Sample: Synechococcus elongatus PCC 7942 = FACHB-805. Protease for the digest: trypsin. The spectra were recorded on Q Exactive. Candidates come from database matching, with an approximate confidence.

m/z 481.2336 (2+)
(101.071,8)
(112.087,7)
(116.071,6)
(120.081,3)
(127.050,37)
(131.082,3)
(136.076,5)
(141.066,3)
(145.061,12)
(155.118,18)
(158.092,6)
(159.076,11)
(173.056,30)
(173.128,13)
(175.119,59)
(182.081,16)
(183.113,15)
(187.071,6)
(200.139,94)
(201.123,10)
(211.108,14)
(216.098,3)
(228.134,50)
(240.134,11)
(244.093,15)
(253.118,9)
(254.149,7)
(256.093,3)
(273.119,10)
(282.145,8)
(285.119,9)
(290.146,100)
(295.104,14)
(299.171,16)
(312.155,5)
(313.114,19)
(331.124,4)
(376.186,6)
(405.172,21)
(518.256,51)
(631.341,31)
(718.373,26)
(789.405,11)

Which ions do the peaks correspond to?
y1 +R: 175.12
y2 +D: 290.15
y3 +D: 405.17
y4 +L: 518.26
y5 +I: 631.34
y6 +S: 718.37
y7 +A: 789.41
b2 +GD: 173.06
b3 +A: 244.09
b4 +S: 331.12
y1-NH3: 158.09
y2-NH3: 273.12
b4-H2O: 313.11
a2: 145.06
a3: 216.10
internal-AS-CO: 131.08
internal-AS-H2O: 141.07
internal-AS: 159.08
internal-SI-CO: 173.13
internal-SI-H2O: 183.11
internal-DA: 187.07
internal-SI: 201.12
R-NH3 immonium: 112.09

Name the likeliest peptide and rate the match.
GDASILDDR
How sure: 99%
Other possibilities: none

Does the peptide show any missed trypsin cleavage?
No site was missed.

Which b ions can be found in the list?
b2, b3 and b4.

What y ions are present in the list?
y1, y2, y3, y4, y5, y6 and y7.

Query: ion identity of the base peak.
m/z 290.146, ion y2, the last 2 residues (DR), charge 1+.